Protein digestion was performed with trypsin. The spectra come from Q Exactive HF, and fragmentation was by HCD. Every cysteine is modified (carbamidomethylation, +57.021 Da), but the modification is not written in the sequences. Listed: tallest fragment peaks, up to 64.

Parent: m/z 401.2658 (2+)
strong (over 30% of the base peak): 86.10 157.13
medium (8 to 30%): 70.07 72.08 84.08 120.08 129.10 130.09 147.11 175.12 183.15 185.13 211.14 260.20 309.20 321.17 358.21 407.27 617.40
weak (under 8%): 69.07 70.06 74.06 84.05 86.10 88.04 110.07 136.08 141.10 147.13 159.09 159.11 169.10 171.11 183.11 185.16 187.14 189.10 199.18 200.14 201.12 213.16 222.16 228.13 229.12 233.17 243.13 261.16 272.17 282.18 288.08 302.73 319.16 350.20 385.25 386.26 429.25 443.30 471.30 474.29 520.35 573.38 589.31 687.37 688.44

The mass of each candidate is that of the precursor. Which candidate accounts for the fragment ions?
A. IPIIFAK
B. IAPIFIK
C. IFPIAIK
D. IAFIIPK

Best fit: B
Ion matches (b and y): 3 for A, 9 for B, 6 for C and 5 for D.

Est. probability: 99%
Identified fragments:
- immonium L/I, 86.10
- a(2), 157.13
- int PIF, 358.21
- int PI, 211.14
- y(5) 2+, 309.20
- immonium P, 70.07
- int PI-CO, 183.15
- y(1), 147.11
- y(3), 407.27
- b(2), 185.13
- y(5), 617.40
- y(1)-H2O, 129.10
- immonium F, 120.08
- y(2), 260.20
- y(1)-NH3, 130.09
- immonium K-NH3, 84.08
- int IF-CO, 233.17
- y(4), 520.35
- int IF, 261.16
- int PIFI, 471.30
- y(6), 688.44
- int APIF, 429.25
- b(3), 282.18
- int AP, 169.10
- int AP-CO, 141.10